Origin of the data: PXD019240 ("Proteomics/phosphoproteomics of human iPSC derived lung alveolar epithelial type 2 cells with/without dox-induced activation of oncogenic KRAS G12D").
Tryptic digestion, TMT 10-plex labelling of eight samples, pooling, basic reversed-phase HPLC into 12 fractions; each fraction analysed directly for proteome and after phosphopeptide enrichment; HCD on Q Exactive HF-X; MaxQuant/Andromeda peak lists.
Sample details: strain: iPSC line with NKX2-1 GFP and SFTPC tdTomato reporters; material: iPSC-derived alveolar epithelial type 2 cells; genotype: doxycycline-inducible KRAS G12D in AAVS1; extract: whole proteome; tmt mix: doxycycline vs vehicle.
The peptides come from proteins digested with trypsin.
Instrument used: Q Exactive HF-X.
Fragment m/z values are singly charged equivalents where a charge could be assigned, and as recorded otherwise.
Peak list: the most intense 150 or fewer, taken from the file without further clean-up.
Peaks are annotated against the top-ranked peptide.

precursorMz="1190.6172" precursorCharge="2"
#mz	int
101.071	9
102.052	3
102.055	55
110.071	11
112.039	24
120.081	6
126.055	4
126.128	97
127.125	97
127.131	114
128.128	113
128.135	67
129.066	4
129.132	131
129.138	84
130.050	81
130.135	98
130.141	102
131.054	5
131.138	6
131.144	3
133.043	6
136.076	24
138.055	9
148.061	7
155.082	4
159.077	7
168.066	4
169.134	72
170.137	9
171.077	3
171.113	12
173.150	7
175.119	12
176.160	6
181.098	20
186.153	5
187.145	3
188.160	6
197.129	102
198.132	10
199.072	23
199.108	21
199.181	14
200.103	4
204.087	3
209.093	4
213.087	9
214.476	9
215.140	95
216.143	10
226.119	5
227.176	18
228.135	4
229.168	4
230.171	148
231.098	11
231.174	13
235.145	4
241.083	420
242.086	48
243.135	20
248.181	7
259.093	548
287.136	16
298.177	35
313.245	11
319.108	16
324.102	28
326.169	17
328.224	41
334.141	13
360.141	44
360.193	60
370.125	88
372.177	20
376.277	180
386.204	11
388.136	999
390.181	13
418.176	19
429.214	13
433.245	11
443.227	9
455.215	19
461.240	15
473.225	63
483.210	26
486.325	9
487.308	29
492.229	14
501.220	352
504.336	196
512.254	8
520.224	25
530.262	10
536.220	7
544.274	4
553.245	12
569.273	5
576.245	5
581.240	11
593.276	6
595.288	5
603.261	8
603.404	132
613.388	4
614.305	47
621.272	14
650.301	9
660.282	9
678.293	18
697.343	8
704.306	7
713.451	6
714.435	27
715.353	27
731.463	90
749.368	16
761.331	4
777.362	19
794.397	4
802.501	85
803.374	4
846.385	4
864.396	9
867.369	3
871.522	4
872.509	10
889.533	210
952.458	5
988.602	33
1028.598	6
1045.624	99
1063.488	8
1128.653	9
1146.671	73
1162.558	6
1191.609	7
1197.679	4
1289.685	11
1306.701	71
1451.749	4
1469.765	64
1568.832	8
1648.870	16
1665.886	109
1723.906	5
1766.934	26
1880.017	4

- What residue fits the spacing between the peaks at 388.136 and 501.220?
  Gap of 113.084 observed, consistent with residue mass 113.084 for leucine or isoleucine (L/I).

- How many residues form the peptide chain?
  Its length is 19 residues.

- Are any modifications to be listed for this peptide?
  Yep: acetylation on the N-terminus, carbamidomethylation on C10 and a TMT 6/10/11-plex tag on K19.

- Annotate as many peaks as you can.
  y1 = 376.28, y2 = 504.34, y3 = 603.40, y4 = 731.46, y5 = 802.50, y6 = 889.53, y7 = 988.60, y8 = 1045.62, y9 = 1146.67, y10 = 1306.70, y11 = 1469.77, y12 = 1568.83, y13 = 1665.89, y14 = 1766.93, y15 = 1880.02, b2 = 259.09, b3 = 388.14, b4 = 501.22, b5 = 614.31, b6 = 715.35, y2-H2O = 486.33, y2-NH3 = 487.31, y4-H2O = 713.45, y4-NH3 = 714.44, y6-H2O = 871.52, y6-NH3 = 872.51, y8-NH3 = 1028.60, y9-H2O = 1128.65, y10-NH3 = 1289.69, y11-H2O = 1451.75, y13-NH3 = 1648.87, b2-H2O = 241.08, b3-H2O = 370.13, b4-H2O = 483.21, b6-H2O = 697.34, b7-H2O = 794.40, a1 = 102.06, a2 = 231.10, a3 = 360.14, a4 = 473.23, int. TG = 159.08, int. PV-CO = 169.13, int. TP-CO = 171.11, int. TP-H2O = 181.10, int. IT-CO = 187.15, int. PV = 197.13, int. TP = 199.11, int. II-CO = 199.18, int. AQ = 200.10, int. IT = 215.14, int. II = 227.18, int. QV = 228.14, int. EI = 243.14, int. SAQ = 287.14, int. TPV = 298.18, int. C(cam)TG = 319.11, int. YC(cam) = 324.10, int. IIT = 328.22, int. PVY = 360.19, int. EEI = 372.18, int. VSAQ = 386.20, int. C(cam)TGV = 418.18, int. TPVY = 461.24, int. PVYC(cam) = 520.22, int. PVYC(cam)T = 621.27, int. PVYC(cam)TG = 678.29, imm. Q = 101.07, imm. C(cam) = 133.04, imm. Y = 136.08, intact tag = 230.17, reporter ion = 126.13, reporter ion = 127.13, reporter ion = 127.13, reporter ion = 128.13, reporter ion = 128.14, reporter ion = 129.13, reporter ion = 129.14, reporter ion = 130.14, reporter ion = 130.14, reporter ion = 131.14, reporter ion = 131.14, int. PV-CO isotope = 170.14, int. PV isotope = 198.13, int. IT isotope = 216.14, intact tag isotope = 231.17, b2-H2O isotope = 242.09

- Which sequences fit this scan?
  (ac)-SEEIITPVYC(cam)TGVSAQVQK(tmt) 99%

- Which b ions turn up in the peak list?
  b2, b3, b4, b5 and b6.

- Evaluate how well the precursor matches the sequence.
  The computed m/z is 1190.6170; the error is therefore +0.2 ppm.

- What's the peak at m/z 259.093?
  The annotation at m/z 259.093 is b2, which stands for the first 2 residues (SE), charge 1+.